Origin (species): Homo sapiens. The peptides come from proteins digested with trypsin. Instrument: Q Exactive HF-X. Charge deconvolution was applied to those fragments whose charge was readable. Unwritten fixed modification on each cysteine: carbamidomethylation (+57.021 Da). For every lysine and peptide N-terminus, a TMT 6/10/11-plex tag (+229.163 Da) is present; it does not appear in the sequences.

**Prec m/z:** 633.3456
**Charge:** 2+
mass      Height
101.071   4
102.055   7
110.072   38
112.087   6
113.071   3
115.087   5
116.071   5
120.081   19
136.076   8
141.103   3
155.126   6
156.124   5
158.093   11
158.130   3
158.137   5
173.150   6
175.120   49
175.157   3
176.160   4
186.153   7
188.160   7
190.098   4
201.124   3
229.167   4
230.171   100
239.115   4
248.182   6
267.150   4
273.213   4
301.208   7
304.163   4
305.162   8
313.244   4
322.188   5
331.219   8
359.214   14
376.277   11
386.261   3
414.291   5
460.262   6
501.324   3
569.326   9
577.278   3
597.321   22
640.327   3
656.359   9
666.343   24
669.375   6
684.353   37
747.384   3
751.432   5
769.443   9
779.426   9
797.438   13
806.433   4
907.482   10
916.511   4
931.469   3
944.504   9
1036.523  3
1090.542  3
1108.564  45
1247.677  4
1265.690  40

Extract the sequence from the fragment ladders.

The uncharged mass of the precursor at m/z 633.3456 (2+) is 1264.677 Da.

y series from the C-terminal end, starting value H2O + H+ (19.018):
y1 175.120: +156.102 = R
y2 322.188: +147.068 = F
y? 669.375: +347.187 = unidentified residues
y? 806.433: +137.058 = H
y? 907.482: +101.049 = T
Step from the final y ion to the whole peptide (MH+): 358.20 = E with the terminal +229.16

From the N-terminus, the b series, with one proton (1.007) as its origin:
b1 359.214: +358.207 = E with the terminal +229.16
b2 460.262: +101.048 = T
b3 597.321: +137.059 = H
b4 684.353: +87.032 = S
b5 797.438: +113.085 = L/I
b6 944.504: +147.066 = F
Subtracting water and the last b ion from MH+: 303.17 = tentatively F + R, order unknown

The matched peptide reads ETHSLFFR and has a calculated mass of 1264.677 Da. Telling L from I takes more than these masses.

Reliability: firm
Marked peaks:
102.055  E immonium
110.072  H immonium
112.087  R-NH3 immonium
120.081  F immonium
158.093  y1-NH3+
175.120  y1+
201.124  internal SL
230.171  cleaved tag
239.115  internal TH
305.162  y2-NH3+
322.188  y2+
331.219  a1+
359.214  b1+
460.262  b2+
569.326  a3+
597.321  b3+
656.359  a4+
666.343  b4-H2O+
669.375  y5+
684.353  b4+
769.443  a5+
779.426  b5-H2O+
797.438  b5+
806.433  y6+
907.482  y7+
916.511  a6+
944.504  b6+
1265.690  precursor+